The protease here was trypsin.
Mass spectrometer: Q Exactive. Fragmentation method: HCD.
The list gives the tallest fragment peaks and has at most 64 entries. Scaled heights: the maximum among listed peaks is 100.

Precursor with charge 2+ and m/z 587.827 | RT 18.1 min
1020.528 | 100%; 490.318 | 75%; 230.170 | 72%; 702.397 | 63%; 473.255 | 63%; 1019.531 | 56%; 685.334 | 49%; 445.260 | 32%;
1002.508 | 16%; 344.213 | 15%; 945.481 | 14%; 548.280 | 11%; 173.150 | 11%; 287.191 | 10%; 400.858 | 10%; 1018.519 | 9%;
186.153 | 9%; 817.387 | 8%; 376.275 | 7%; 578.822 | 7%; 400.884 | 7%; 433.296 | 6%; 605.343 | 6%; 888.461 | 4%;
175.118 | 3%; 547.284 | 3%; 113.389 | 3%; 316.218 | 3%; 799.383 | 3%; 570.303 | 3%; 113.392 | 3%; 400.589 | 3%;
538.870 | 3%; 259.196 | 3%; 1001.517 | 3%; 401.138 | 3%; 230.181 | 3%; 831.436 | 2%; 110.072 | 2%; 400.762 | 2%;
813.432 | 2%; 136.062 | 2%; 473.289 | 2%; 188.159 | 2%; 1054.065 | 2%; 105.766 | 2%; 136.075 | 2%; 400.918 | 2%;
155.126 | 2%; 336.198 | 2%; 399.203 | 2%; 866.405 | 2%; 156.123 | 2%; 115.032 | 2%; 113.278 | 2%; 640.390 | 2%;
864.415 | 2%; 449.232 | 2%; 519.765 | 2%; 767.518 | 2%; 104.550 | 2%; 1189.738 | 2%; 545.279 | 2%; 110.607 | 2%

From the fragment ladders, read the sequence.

Precursor record: m/z 587.827 | charge 2+ | neutral mass 1173.639 Da.

y ladder from the C-terminus, baseline water + proton = 19.018:
y1 376.275: +357.257 = K(+229.16)
y2 433.296: +57.021 = G
y3 490.318: +57.022 = G
y4 605.343: +115.025 = D
y5 702.397: +97.054 = P
y6 831.436: +129.039 = E
y7 888.461: +57.025 = G
MH+ minus the last y ion: 286.19 = G with the terminal +229.16

For the b series, read from the N-terminus and start from a proton (1.007):
b1 287.191: +286.184 = G with the terminal +229.16
b2 344.213: +57.022 = G
b3 473.255: +129.042 = E
b4 570.303: +97.048 = P
b5 685.334: +115.031 = D
b 799.383: +114.049 = a mass that would fit N, or G + G
Between the last b ion and the whole peptide (MH+ - H2O): 357.25 = K(+229.16)

The matching sequence is (tmt)-GGEPDGGK(tmt), which has a calculated mass of 1173.640 Da.

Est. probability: 99%
Peak labels: tag ion = 230.170 | a1 = 259.196 | b1 = 287.191 | a2 = 316.218 | b2 = 344.213 | y1 = 376.275 | y2 = 433.296 | a3 = 445.260 | b3 = 473.255 | y3-NH3 = 473.289 | y3 = 490.318 | b4 = 570.303 | parent-H2O 2+ = 578.822 | y4 = 605.343 | b5 = 685.334 | y5 = 702.397 | b7 = 799.383 | y6-H2O = 813.432 | y6 = 831.436 | y7 = 888.461